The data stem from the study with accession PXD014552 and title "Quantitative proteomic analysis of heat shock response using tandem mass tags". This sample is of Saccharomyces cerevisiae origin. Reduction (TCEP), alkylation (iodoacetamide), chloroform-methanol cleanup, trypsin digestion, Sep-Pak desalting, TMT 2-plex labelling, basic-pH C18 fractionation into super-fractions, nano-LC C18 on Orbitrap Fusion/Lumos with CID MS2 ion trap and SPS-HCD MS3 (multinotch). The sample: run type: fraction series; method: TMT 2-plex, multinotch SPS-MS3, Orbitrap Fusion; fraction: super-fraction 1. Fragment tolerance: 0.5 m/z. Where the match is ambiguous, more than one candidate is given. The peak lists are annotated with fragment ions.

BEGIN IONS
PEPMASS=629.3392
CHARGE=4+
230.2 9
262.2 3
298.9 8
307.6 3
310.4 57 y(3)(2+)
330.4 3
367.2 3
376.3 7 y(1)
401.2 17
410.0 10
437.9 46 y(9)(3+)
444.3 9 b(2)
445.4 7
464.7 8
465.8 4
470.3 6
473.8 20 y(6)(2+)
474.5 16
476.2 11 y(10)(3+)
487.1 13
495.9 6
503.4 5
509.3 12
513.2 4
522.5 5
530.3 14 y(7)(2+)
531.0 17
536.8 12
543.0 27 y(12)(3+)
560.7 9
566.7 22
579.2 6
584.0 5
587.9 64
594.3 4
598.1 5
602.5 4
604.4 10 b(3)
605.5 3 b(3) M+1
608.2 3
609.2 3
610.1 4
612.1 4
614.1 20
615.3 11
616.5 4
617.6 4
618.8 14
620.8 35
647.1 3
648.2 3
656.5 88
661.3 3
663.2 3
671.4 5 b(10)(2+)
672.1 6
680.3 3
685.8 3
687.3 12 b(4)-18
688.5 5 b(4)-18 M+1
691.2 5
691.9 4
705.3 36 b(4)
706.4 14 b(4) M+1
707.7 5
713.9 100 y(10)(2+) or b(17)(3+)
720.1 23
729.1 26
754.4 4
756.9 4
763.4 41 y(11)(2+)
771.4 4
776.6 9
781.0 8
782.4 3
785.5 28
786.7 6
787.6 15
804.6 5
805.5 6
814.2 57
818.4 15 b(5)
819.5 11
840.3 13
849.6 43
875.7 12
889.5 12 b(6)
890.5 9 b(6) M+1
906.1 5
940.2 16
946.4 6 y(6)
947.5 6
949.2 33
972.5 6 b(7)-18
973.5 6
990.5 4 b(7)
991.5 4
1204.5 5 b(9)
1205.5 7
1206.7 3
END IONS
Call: [TMT6plex]-VDC[Carbamidomethyl]TLATVDHNIPTESRK[TMT6plex]
ID confidence: high
Modifications: a TMT 6/10/11-plex tag on the N-terminus, carbamidomethylation on C3 and a TMT 6/10/11-plex tag on K18
Bonds covered: 13 of 17
From protein: 3-isopropylmalate dehydratase (LEU1, P07264)
Protein positions: 61-78
Organism: Saccharomyces cerevisiae